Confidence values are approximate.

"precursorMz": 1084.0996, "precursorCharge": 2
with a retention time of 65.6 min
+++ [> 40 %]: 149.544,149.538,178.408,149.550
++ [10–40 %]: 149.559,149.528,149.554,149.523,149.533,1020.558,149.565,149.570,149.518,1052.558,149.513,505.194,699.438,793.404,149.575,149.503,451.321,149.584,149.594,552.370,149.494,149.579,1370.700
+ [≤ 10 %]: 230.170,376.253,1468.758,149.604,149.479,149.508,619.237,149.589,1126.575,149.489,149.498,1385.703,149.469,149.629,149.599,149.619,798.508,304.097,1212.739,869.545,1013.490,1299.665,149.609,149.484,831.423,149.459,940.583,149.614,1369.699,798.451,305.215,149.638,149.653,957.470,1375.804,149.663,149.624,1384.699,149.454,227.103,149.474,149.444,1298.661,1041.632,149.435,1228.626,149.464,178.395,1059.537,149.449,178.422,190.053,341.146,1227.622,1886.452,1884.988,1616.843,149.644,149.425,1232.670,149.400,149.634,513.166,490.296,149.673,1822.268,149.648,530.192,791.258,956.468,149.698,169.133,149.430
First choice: [TMTpro]-ANSTDYGLTAAVFTK[TMTpro]
Probability correct: 0.90
Alternatives: nothing close
Mods: a TMTpro tag on the N-terminus and a TMTpro tag on K15
Elemental formula: C85[13C]14H157N19[15N]4O30
Monoisotopic mass: 2166.1818 Da
Error: +1.3 ppm
Share of listed intensity explained: 13%
Bond coverage: 12 of 14
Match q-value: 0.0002
From protein: Retinaldehyde dehydrogenase 3 (ALDH1A3, P47895)
Location: 432-446
Peak annotations:
mz,ion
305.215,whole tag
376.253,b1+
451.321,y1+
490.296,b2+
552.370,y2+
699.438,y3+
793.404,b5+
798.508,y4+
869.545,y5+
940.583,y6+
956.468,b6+
1013.490,b7+
1041.632,y7+
1126.575,b8+
1227.622,b9+
1228.626,b9+ isotope
1298.661,b10+
1299.665,b10+ isotope
1369.699,b11+
1468.758,b12+

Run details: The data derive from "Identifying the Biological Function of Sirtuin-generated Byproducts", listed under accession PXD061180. Source species: Homo sapiens. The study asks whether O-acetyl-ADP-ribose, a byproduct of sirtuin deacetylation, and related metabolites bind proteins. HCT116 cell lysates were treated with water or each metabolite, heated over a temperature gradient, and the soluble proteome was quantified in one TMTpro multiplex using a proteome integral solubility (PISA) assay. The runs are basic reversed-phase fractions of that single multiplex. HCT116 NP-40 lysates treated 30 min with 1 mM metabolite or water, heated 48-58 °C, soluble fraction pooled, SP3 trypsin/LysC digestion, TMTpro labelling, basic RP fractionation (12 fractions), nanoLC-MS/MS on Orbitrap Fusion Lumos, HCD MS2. Experimental condition: strain: HCT116; material: cell lysate; extract: soluble fraction after 48-58 °C heat gradient; multiplexed treatments: water control, O-acetyl-ADP-ribose, ADP-ribose, nicotinamide, NAD, AMP (1 mM each). The digestion used trypsin. The measurements used Orbitrap Fusion Lumos as the mass spectrometer and HCD for fragmentation.